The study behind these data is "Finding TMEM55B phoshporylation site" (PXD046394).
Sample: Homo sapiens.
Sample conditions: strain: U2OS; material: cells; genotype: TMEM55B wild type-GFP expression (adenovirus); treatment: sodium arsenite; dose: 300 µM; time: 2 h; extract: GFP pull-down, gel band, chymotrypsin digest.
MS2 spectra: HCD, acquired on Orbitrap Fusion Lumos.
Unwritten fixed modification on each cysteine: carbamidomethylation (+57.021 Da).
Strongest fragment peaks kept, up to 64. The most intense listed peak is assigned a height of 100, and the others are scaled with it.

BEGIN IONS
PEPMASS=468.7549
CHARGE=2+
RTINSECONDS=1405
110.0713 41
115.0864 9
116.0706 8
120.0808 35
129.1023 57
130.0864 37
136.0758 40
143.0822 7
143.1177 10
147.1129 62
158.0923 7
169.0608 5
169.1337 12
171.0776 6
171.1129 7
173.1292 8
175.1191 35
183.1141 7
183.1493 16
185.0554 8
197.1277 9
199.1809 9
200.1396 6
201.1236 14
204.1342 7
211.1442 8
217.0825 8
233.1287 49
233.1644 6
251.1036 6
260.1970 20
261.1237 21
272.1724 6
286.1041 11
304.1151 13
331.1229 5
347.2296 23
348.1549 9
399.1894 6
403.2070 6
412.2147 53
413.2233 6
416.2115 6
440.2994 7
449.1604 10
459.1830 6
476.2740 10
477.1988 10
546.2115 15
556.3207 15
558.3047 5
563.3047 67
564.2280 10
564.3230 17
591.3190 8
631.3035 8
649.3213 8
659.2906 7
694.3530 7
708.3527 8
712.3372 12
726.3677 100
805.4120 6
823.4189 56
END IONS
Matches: {"IPYSESIK": "high, 99%"}
Formula: C43H69N9O14
Theoretical neutral mass: 935.4964 Da
Share of listed intensity explained: 66%
Bonds covered: 7 of 7
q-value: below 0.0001
Protein: E3 ubiquitin-protein ligase UBR2 (UBR2, Q8IWV8)
Location: 1295-1302
Order not fixed by the main ion series: none
Labelled peaks:
* 147.1129 = y1
* 260.1970 = y2
* 347.2296 = y3
* 476.2740 = y4
* 563.3047 = y5
* 726.3677 = y6
* 823.4189 = y7
* 412.2147 = y7 2+
* 211.1442 = b2
* 129.1023 = y1-H2O
* 130.0864 = y1-NH3
* 708.3527 = y6-H2O
* 805.4120 = y7-H2O
* 403.2070 = y7-H2O 2+
* 183.1493 = a2
* 173.1292 = SI-CO internal
* 183.1141 = SI-H2O internal
* 201.1236 = SI internal
* 217.0825 = SE internal
* 233.1287 = PY-CO internal
* 251.1036 = YS internal
* 261.1237 = PY internal
* 286.1041 = SES-H2O internal
* 304.1151 = SES internal
* 348.1549 = PYS internal
* 477.1988 = PYSE internal
* 564.2280 = PYSES internal
* 136.0758 = Y immonium